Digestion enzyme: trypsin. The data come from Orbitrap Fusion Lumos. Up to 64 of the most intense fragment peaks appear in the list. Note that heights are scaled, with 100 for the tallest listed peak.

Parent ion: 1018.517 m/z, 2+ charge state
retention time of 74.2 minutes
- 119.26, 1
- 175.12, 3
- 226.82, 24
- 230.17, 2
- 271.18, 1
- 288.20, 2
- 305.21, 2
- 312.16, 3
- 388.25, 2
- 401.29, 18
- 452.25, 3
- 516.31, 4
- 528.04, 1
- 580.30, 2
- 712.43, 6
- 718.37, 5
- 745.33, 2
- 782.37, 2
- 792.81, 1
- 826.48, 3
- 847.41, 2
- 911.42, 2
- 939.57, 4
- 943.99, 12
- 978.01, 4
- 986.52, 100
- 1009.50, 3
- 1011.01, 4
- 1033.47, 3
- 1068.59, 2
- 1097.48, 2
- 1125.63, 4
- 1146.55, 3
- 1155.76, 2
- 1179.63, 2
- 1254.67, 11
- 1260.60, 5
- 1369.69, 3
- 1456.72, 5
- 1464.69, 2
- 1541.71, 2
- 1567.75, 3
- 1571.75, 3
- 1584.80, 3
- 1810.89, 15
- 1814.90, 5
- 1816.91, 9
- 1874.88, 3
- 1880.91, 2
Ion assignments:
y1 +R: 175.12
y2 +L: 288.20
y3 +I: 401.29
y4 +D: 516.31
y6 +PV: 712.43
y7 +N: 826.48
y8 +I: 939.57
y9 +E: 1068.59
y10 +G: 1125.63
y11 +E: 1254.67
y12 +D: 1369.69
y13 +S: 1456.72
y14 +Q: 1584.80
b1 +[TMTpro]-M[Oxidation]: 452.25
b2 +Q: 580.30
b4 +SD: 782.37
b5 +E: 911.42
b7 +GE: 1097.48
y2-NH3: 271.18
y14-NH3: 1567.75
b4-CH4SO: 718.37
b5-CH4SO: 847.41
b7-CH4SO: 1033.47
b8-CH4SO: 1146.55
b9-CH4SO: 1260.60
b12-CH4SO: 1571.75
parent-CH4SO^2+: 986.52
parent-H2O^2+: 1009.50
internal PVD: 312.16
whole tag: 305.21
Call: [TMTpro]-M[Oxidation]QSDEGEINPVDILR, 99%
Modified residues: a TMTpro tag on the N-terminus and oxidation on M1 | Molecular formula: C79[13C]7H143N21[15N]2O31S | Theoretical neutral mass: 2035.0217 Da | Intensity explained: 69% | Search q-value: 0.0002 | Measured neutral mass: 2035.019 Da | Residues the ladder does not order: P10-V11